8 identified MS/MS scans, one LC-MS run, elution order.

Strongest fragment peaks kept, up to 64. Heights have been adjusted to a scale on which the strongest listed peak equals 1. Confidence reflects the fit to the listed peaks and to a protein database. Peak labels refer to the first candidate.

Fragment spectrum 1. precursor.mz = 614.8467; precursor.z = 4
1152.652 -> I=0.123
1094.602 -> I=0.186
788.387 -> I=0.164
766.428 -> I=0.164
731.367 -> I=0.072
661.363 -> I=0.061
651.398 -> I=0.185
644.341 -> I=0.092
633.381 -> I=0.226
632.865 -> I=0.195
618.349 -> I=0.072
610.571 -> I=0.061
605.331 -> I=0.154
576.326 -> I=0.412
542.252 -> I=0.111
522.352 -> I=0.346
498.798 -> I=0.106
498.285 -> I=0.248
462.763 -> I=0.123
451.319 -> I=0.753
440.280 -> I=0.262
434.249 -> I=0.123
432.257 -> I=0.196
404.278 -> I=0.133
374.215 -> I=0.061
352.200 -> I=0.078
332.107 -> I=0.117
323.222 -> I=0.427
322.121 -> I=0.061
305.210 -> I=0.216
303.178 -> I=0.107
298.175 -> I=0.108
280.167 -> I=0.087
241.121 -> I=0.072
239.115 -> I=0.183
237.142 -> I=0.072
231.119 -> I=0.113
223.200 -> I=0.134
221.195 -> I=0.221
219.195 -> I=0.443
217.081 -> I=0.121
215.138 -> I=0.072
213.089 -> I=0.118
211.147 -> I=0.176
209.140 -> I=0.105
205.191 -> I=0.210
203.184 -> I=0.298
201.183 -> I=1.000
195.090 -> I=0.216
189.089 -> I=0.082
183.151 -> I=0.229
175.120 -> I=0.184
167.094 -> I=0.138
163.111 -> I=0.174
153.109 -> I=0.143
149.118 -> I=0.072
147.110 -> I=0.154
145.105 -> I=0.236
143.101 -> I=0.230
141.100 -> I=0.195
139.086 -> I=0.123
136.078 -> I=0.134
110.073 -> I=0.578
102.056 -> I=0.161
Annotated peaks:
451.319,y1
522.352,y2
651.398,y3
766.428,y4
462.763,b7²⁺
498.285,b8²⁺
576.326,b10²⁺
632.865,b11²⁺
633.381,y3-H2O
280.167,internal PLS-H2O
298.175,internal PLS
332.107,internal SED
102.056,imm(E)
110.073,imm(H)
Candidate peptides:
* (itraq8)-HVSPAGAAVGIPLSEDEAK(itraq8) | fairly high, 90%
Error: +1.8 ppm | Source protein: Bifunctional purine biosynthesis protein ATIC (ATIC, P31939) | Location: 267-285

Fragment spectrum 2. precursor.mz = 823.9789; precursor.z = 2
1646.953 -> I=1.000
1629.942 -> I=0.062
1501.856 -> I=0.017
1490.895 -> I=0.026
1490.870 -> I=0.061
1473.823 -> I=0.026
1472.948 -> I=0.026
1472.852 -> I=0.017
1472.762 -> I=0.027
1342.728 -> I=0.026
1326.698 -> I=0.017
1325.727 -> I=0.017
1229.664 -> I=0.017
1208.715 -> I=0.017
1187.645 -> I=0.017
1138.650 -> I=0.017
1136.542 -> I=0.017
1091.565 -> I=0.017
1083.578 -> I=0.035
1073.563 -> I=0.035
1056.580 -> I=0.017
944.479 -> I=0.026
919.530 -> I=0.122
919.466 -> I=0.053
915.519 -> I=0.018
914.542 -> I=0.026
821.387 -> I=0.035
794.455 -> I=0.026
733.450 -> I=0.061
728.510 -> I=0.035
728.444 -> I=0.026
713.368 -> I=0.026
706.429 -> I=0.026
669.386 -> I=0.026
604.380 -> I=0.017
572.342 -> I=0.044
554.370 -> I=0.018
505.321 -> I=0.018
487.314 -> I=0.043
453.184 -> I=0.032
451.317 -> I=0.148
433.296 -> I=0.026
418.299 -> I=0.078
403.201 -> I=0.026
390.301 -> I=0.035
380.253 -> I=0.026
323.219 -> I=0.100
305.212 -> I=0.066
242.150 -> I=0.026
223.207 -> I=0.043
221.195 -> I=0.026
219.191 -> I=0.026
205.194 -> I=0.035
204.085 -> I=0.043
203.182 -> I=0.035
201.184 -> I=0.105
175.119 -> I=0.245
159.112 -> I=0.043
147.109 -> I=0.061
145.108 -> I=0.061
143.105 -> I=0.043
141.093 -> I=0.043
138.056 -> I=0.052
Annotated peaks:
175.119,y1
728.444,y6
1229.664,y11
418.299,b1
505.321,b2
733.450,b4
1472.852,b11
487.314,b2-H2O
390.301,a1
1646.953,prec
305.212,cleaved tag
Candidate peptides:
* (itraq8)-LSVEADINGLRR | fairly high, 90%
Error: +0.9 ppm | Source protein: Keratin, type I cytoskeletal 17 (KRT17, Q04695) | Location: 181-192

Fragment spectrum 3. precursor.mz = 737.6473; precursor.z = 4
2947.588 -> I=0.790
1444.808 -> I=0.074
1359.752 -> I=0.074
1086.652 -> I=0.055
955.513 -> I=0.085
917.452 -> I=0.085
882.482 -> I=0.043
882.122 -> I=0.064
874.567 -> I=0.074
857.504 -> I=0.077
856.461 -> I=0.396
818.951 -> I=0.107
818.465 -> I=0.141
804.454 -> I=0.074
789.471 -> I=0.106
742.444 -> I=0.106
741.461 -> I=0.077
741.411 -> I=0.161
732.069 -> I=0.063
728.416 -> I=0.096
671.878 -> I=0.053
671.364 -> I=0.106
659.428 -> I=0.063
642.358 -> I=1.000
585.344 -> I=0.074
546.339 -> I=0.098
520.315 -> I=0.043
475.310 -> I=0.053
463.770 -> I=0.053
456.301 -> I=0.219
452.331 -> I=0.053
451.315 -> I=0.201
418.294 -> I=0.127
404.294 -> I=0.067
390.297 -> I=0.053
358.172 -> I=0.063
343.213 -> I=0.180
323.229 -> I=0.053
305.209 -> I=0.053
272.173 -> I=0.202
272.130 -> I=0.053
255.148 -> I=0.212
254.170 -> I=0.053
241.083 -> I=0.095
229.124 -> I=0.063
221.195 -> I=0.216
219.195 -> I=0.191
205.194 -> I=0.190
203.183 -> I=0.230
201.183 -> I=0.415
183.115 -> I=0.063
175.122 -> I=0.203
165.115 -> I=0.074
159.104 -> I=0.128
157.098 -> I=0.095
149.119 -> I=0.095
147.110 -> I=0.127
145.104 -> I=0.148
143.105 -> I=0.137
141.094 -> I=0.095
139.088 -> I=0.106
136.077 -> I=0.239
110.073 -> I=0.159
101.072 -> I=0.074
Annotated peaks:
175.122,y1
272.173,y2
343.213,y3
456.301,y4
585.344,y5
642.358,y6
741.411,y7
856.461,y8
955.513,y9
874.567,b2
1086.652,b4
1359.752,b7
818.465,b9²⁺
255.148,y2-NH3
671.364,b7-H2O²⁺
671.878,b7-NH3²⁺
728.416,b8-NH3²⁺
2947.588,prec
157.098,internal VG
110.073,imm(H)
136.077,imm(Y)
Candidate peptides:
* (itraq8)-K(itraq8)HPDADSLYVEEVDVGEIAPR | high, 99%
Error: +1.8 ppm | Source protein: Aminoacyl tRNA synthase complex-interacting multifunctional protein 1 (AIMP1, Q12904) | Location: 167-187

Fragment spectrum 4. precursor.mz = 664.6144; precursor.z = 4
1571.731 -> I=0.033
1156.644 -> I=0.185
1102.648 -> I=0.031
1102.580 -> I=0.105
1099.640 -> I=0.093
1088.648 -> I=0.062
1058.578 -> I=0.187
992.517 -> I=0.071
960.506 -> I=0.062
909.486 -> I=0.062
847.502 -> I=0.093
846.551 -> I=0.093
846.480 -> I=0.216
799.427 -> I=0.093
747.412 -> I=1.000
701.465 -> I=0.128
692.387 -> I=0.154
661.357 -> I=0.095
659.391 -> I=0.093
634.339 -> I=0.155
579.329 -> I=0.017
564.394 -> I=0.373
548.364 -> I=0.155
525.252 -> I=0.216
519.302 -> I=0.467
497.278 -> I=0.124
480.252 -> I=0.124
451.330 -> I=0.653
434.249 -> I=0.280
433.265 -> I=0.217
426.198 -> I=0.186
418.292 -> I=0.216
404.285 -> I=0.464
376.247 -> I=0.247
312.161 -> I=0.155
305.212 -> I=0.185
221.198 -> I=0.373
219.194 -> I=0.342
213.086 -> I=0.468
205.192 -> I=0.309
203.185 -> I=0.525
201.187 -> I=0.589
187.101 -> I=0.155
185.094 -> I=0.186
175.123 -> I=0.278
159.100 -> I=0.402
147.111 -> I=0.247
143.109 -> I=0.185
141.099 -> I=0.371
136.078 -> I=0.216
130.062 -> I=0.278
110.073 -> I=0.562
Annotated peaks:
564.394,y2
701.465,y3
1099.640,y6
1156.644,y7
692.387,y9²⁺
799.427,y11²⁺
404.285,b1
519.302,b2
747.412,b4
846.480,b5
1058.578,b7
634.339,y8-NH3²⁺
110.073,imm(H)
305.212,cleaved tag
Candidate peptides:
* (itraq8)-VDIDVPDVDVQGPDWHLK(itraq8) | fairly high, 95%
Error: +4.5 ppm | Source protein: Neuroblast differentiation-associated protein AHNAK (AHNAK, Q09666)

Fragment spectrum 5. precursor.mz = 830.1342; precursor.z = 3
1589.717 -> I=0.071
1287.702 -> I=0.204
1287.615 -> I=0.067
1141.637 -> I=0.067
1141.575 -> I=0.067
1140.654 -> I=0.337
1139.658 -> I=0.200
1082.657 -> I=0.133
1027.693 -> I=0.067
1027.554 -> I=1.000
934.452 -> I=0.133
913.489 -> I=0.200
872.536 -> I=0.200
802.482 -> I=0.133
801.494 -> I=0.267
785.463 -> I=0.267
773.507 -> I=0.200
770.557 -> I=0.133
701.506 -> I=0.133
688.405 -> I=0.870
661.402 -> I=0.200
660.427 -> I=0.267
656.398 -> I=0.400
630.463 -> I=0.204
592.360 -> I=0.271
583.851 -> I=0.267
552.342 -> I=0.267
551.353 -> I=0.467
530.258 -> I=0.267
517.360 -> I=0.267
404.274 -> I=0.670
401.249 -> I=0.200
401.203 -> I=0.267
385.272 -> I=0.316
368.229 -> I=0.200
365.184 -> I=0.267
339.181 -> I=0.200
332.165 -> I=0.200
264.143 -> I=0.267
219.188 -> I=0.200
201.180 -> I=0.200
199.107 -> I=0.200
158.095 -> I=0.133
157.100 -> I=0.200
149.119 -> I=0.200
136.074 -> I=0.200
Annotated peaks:
656.398,y6
785.463,y7
1027.554,y10
1140.654,y11
1287.702,y12
404.274,b1
551.353,b2
688.405,b3
801.494,b4
401.249,b4²⁺
158.095,y1-NH3
368.229,y3-NH3
552.342,y5-NH3
199.107,internal PT
401.203,internal PTTT
Candidate peptides:
* (itraq8)-VFHLPTTTFIGGQESALPLR | fairly high, 90%
Error: +0.6 ppm | Source protein: 2-oxoglutarate dehydrogenase complex component E1 (OGDH, Q02218) | Location: 185-204

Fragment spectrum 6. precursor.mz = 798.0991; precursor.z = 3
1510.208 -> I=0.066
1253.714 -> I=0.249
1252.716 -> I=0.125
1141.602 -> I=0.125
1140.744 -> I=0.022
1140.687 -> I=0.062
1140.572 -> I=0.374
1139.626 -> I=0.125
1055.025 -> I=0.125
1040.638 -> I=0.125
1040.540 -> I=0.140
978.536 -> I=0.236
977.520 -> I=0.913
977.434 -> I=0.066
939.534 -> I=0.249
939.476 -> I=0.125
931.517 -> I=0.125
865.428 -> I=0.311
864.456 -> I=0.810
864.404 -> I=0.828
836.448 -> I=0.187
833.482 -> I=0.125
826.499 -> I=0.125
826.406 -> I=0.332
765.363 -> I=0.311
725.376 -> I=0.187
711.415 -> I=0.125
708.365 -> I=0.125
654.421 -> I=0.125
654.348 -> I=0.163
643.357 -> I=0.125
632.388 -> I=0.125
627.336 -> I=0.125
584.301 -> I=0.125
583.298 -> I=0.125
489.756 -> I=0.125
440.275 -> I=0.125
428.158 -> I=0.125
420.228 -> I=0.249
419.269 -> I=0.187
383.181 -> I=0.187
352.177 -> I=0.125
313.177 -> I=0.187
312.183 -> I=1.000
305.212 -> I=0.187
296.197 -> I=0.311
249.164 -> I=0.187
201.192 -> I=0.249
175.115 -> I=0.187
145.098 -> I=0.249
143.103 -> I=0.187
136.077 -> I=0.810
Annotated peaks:
312.183,y2
583.298,y5
725.376,y7
826.406,y8
1040.540,y10
1139.626,y11
1252.716,y12
765.363,b6
977.520,b8
1140.572,b9
136.077,imm(Y)
305.212,cleaved tag
Candidate peptides:
* (itraq8)-DGSSGGVIYLVTITAAGVDHR | fairly high, 90%
Error: +2.2 ppm | Source protein: Proteasome subunit beta type-9 (PSMB9, P28065) | Location: 186-206

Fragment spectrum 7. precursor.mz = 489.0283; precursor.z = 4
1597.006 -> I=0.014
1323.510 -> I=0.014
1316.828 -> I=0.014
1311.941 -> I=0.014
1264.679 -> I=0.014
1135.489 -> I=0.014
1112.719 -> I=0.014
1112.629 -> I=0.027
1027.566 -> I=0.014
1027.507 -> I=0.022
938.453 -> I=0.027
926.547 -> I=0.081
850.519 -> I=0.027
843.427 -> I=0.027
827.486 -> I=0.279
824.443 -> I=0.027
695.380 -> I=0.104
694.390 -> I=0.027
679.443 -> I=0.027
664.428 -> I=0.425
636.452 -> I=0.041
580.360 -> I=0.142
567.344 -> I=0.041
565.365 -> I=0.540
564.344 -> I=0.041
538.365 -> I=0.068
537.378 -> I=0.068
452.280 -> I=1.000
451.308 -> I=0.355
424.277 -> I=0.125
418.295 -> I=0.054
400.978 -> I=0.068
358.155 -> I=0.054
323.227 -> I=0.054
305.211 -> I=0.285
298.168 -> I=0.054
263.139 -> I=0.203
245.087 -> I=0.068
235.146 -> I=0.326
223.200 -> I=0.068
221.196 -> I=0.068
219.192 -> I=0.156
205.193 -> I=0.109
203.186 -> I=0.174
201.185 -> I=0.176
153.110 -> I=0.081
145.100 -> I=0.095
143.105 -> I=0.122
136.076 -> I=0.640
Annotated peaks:
451.308,y1
580.360,y2
695.380,y3
452.280,b1
565.365,b2
664.428,b3
827.486,b4
926.547,b5
824.443,y4-H2O
424.277,a1
537.378,a2
263.139,internal VY
136.076,imm(Y)
305.211,cleaved tag
Candidate peptides:
* (itraq8)-FLVYVANFDEK(itraq8) | high, 99%
Error: -1.4 ppm | Source protein: Rab GDP dissociation inhibitor beta (GDI2, P50395) | Location: 143-153

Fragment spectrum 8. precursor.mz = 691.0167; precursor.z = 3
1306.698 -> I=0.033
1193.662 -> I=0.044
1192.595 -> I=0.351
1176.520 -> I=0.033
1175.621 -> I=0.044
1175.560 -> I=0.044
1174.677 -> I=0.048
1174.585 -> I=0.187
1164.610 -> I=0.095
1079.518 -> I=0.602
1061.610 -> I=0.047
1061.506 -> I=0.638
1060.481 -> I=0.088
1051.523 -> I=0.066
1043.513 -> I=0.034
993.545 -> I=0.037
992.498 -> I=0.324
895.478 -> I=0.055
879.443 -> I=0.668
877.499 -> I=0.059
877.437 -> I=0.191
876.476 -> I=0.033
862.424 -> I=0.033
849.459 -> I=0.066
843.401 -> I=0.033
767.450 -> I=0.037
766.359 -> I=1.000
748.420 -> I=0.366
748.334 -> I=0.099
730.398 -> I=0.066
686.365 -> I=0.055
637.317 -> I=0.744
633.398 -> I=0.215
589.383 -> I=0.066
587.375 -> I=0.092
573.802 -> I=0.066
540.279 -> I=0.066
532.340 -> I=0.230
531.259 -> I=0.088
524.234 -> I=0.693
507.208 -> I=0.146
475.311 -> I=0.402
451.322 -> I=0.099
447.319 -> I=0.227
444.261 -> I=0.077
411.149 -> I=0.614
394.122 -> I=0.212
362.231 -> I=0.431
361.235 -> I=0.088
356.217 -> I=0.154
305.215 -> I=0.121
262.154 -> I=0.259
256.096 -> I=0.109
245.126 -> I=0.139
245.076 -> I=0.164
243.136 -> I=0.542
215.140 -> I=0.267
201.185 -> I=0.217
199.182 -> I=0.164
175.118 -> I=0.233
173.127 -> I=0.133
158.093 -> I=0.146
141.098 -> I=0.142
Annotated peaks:
175.118,y1
262.154,y2
411.149,y3
524.234,y4
637.317,y5
766.359,y6
879.443,y7
540.279,y9²⁺
362.231,b1
475.311,b2
532.340,b3
633.398,b4
748.420,b5
992.498,b7
1079.518,b8
1192.595,b9
158.093,y1-NH3
245.126,y2-NH3
394.122,y3-NH3
507.208,y4-NH3
748.334,y6-H2O
862.424,y7-NH3
730.398,b5-H2O
1061.506,b8-H2O
1174.585,b9-H2O
447.319,a2
1051.523,a8
1164.610,a9
215.140,internal IE-CO
243.136,internal IE
245.076,internal DE
356.217,internal LIE
305.215,cleaved tag
Candidate peptides:
* (itraq8)-GLGTDEDSLIEIIC(mmts)SR | high, 99%
Error: +0.1 ppm

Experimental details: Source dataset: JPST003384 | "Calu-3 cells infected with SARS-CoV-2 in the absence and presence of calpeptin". The sample is from Homo sapiens. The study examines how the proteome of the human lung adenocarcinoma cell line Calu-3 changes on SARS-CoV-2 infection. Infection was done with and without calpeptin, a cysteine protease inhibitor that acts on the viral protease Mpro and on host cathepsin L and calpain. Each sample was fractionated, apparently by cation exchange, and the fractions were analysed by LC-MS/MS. Proteins were digested with trypsin. Measured on TripleTOF 5600.